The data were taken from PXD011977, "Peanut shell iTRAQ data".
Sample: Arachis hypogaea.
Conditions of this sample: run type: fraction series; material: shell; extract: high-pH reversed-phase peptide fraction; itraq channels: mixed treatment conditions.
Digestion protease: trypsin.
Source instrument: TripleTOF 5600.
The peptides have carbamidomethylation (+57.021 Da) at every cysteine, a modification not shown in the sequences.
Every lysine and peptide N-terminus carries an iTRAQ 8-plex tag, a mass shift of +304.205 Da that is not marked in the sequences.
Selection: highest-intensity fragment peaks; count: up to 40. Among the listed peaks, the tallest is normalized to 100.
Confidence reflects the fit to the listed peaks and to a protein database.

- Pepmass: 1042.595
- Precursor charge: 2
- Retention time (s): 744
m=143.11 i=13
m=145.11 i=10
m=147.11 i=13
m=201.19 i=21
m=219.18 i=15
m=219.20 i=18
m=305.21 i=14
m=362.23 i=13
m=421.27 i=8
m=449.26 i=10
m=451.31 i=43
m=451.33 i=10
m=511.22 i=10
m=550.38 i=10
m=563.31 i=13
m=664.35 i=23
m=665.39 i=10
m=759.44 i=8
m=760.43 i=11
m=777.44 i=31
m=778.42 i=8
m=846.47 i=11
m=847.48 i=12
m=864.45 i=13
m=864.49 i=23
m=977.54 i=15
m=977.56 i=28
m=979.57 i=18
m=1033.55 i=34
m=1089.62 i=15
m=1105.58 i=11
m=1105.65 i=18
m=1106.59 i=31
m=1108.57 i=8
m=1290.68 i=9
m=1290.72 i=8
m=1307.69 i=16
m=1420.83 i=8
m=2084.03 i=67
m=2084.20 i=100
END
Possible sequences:
1. GSNTLSIQGQEDVK (0.99)
Elemental formula: C74[13C]14H150N24[15N]2O31; Intensity explained: 33%; Protein: CAF17 C-terminal domain-containing protein (Ahy_B05g079077, A0A444Z8X5); Protein positions: 372-385; Protein's organism: Arachis hypogaea; Measured neutral mass: 2083.175 Da
Fragment matches: b1 362.23, a2 421.27, b2 449.26, y1 451.33, y2 550.38, b3 563.31, b4 664.35, b5-H2O 759.44, b5 777.44, b6-H2O 846.47, b6-H2O iso1 847.48, b6 864.45, b7 977.56, p-H2O(2+) 1033.55, b10 1290.68, y9 1307.69